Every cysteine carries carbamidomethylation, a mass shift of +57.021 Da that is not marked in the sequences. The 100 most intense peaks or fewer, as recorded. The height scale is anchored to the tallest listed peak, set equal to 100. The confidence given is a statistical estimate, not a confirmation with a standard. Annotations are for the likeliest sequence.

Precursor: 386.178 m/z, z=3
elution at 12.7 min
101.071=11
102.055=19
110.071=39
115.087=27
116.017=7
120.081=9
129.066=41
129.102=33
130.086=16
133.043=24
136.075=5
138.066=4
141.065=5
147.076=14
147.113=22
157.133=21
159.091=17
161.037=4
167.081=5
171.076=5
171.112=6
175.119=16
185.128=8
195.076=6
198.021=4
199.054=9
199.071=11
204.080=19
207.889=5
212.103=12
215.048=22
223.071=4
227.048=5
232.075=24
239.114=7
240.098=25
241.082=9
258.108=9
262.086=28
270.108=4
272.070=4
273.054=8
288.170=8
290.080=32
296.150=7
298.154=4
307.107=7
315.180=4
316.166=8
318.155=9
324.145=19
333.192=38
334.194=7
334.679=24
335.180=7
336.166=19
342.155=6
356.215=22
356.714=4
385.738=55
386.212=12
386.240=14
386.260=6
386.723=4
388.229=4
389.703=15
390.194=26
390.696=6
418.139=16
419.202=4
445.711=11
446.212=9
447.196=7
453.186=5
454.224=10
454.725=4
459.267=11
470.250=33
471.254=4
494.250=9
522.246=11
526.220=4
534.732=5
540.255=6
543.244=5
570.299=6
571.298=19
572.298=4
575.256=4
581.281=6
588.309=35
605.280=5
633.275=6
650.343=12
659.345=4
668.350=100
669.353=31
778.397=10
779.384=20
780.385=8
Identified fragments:
147.11 → y(1)
333.19 → y(2)
470.25 → y(3)
571.30 → y(4)
668.35 → y(5)
334.68 → y(5)^2+
543.24 → y(8)^2+
232.08 → b(2)
129.10 → y(1)-18
130.09 → y(1)-17
315.18 → y(2)-18
316.17 → y(2)-17
650.34 → y(5)-18
778.40 → y(6)-18
779.38 → y(6)-17
389.70 → y(6)-18^2+
390.19 → y(6)-17^2+
454.22 → y(7)-18^2+
534.73 → y(8)-17^2+
204.08 → a(2)
318.16 → internal-PTH-18
336.17 → internal-PTH
418.14 → internal-CEQ
522.25 → internal-PTHW
101.07 → imm. Q
102.06 → imm. E
110.07 → imm. H
133.04 → imm. C(cam)
159.09 → imm. W
334.19 → y(2) iso1
335.18 → y(5)^2+ iso1
390.70 → y(6)-17^2+ iso1
454.73 → y(7)-18^2+ iso1
471.25 → y(3) iso1
572.30 → y(4) iso1
669.35 → y(5) iso1
780.39 → y(6)-17 iso1
Peptide candidates:
- ACEQPTHWK	99%
Mods: only the fixed ones | Chemical formula: C50H73N15O15S | Intensity explained: 50% | Bonds covered: 7 of 8 | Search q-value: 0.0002 | Protein: GDP-fucose protein O-fucosyltransferase 2 (POFUT2, Q9Y2G5) | Protein positions: 418-426

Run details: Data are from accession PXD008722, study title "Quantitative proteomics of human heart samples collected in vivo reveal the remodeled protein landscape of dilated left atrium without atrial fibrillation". Source organism: Homo sapiens. Deep label-free proteomics of cardiac biopsies taken during mitral valve surgery from patients with mitral valve regurgitation and dilated left atrium but no atrial fibrillation, comparing right atrium, left atrium and left ventricle. These runs cover only right atrial biopsies from three individuals, each pre-fractionated into 12 high-pH fractions. The peptides result from digestion with trypsin. Fragmentation: HCD; instrument: Q Exactive.